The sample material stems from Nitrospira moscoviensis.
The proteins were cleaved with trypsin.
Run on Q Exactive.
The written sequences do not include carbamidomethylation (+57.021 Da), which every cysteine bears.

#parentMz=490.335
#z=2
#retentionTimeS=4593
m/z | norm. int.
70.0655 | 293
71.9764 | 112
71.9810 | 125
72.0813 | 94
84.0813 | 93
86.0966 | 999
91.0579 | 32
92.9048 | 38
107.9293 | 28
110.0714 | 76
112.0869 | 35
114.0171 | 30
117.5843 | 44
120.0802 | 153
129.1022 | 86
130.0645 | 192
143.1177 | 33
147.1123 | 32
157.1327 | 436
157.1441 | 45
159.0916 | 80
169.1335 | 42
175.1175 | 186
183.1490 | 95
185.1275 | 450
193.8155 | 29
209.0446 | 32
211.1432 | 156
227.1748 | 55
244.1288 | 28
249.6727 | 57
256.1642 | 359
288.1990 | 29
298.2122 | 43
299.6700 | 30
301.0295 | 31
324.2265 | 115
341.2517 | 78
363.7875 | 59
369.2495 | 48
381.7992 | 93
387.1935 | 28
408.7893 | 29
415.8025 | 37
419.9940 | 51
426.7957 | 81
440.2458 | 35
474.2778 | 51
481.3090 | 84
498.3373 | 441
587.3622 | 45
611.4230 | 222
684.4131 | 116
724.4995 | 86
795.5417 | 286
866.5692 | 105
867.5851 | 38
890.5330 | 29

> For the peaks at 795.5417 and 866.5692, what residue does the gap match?
The gap equals 71.0275 and corresponds to alanine (A), which has a residue mass of 71.0371.

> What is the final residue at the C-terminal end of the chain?
Arginine [R].

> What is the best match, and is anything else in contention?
{"LAALLPLLR": 0.99}

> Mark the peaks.
70.0655 [Imm-P], 86.0966 [Imm-L/I], 112.0869 [Imm-R-17], 157.1327 [a2], 175.1175 [y1], 183.1490 [int LP-28], 185.1275 [b2], 211.1432 [int LP], 227.1748 [int LL], 249.6727 [y4^2+], 256.1642 [b3], 288.1990 [y2], 298.2122 [int ALL], 324.2265 [int LLP], 341.2517 [a4], 369.2495 [b4], 481.3090 [y4-17], 498.3373 [y4], 611.4230 [y5], 724.4995 [y6], 795.5417 [y7], 866.5692 [y8]
Looks chimeric with: KDPVWSAPLLWR [z=3] - 244.1288 [b2], 440.2458 [b4], 474.2778 [y3], 587.3622 [y4], 684.4131 [y5]